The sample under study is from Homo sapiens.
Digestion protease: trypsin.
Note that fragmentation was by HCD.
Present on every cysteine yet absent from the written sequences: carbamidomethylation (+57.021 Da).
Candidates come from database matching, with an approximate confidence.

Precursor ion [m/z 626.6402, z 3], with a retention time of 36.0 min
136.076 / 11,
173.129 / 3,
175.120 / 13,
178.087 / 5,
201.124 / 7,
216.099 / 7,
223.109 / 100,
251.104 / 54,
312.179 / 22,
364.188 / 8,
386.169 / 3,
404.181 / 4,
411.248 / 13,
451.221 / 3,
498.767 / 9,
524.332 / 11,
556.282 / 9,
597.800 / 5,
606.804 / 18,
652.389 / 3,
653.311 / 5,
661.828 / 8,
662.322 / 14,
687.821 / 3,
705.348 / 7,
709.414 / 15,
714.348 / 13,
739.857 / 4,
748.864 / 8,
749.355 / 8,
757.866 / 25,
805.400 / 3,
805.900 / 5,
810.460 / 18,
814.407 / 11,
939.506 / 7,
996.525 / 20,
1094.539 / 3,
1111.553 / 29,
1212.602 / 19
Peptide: SYISSQTN(deam)GETGQLVHR [firm]
Formula: C78H124N24O30
Precursor error: +3.9 ppm
Share of listed intensity explained: 96%
Backbone bonds with an ion: 14 of 16
Species: Homo sapiens
Neutral mass: 1876.899 Da
Fragment annotation:
- imm(Y), 136.076
- int. IS-CO, 173.129
- y1, 175.120
- int. IS, 201.124
- int. SQ, 216.099
- a2, 223.109
- b2, 251.104
- y2, 312.179
- b3, 364.188
- int. SSQT, 404.181
- y3, 411.248
- b4, 451.221
- y9++, 498.767
- y4, 524.332
- y10++, 556.282
- y11-H2O++, 597.800
- y11++, 606.804
- y5, 652.389
- y12-H2O++, 661.828
- y12-NH3++, 662.322
- y13-H2O++, 705.348
- y6, 709.414
- y13++, 714.348
- y14-H2O++, 748.864
- b7-H2O, 749.355
- y14++, 757.866
- y15-H2O++, 805.400
- y15-NH3++, 805.900
- y7, 810.460
- y15++, 814.407
- y8, 939.506
- y9, 996.525
- y10, 1111.553
- y11, 1212.602